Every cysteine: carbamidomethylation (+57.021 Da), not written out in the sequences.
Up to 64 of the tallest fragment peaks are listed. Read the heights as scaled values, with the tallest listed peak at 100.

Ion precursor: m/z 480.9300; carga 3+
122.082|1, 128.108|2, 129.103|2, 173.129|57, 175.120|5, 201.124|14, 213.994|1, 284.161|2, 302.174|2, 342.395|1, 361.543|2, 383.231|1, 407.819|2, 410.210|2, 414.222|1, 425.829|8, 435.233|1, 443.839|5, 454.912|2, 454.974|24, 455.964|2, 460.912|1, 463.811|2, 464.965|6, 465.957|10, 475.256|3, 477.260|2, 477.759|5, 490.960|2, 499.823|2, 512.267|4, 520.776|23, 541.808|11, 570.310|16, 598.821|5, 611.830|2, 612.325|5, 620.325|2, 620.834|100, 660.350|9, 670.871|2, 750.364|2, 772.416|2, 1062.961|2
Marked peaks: 175.120 = y1 +R, 435.233 = y3 +PY, 660.350 = y5 +PQ, 477.260 = y7^2 +HR, 520.776 = y8^2 +S, 570.310 = y9^2 +V, 620.834 = y10^2 +T, 414.222 = y10^3, 201.124 = b2 +TV, 302.174 = b3 +T, 512.267 = y8-NH3^2, 611.830 = y10-H2O^2, 612.325 = y10-NH3^2, 284.161 = b3-H2O, 383.231 = b4-H2O, 173.129 = a2, 475.256 = p-NH3^3
Peptide candidates:
1) TVTVSHRPQPYR (prob. 0.99)
Modified residues: none
Formula: C63H101N21O18
Mass error: +3.3 ppm
Matched intensity: 70%
Protein match: E3 ubiquitin-protein ligase RNF135 (RNF135, Q8IUD6)
Protein positions: 280-291
Organism: Homo sapiens
Neutral mass: 1439.768 Da

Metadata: Taxon: Homo sapiens. Enzyme used for proteolysis: trypsin. The peptide ions were fragmented by HCD.